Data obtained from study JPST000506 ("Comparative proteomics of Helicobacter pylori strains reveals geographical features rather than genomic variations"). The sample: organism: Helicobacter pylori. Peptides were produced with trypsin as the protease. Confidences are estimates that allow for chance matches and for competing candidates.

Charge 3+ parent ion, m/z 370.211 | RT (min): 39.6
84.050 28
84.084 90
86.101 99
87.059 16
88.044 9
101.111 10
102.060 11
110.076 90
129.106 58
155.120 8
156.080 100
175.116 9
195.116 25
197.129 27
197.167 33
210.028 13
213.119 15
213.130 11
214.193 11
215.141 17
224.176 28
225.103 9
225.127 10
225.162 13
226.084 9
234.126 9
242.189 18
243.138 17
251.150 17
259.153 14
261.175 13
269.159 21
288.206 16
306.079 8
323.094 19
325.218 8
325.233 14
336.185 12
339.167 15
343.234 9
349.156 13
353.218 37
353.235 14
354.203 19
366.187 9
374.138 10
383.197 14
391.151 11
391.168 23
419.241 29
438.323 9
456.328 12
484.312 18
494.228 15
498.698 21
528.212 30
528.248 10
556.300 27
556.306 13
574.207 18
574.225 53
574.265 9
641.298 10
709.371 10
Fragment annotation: 269.159 -> y2 +LH, 383.197 -> y3 +N, 242.189 -> b2 +KI, 484.312 -> b4 +EL, 251.150 -> y2-H2O, 494.228 -> y4-NH3, 224.176 -> b2-H2O, 225.162 -> b2-NH3, 353.218 -> b3-H2O, 354.203 -> b3-NH3, 214.193 -> a2, 343.234 -> a3
Best candidate: KIELNQNLH [strong]
Mods: none | Calculated monoisotopic mass: 1107.6037 Da | Intensity explained: 16% | Observed mass: 1107.611 Da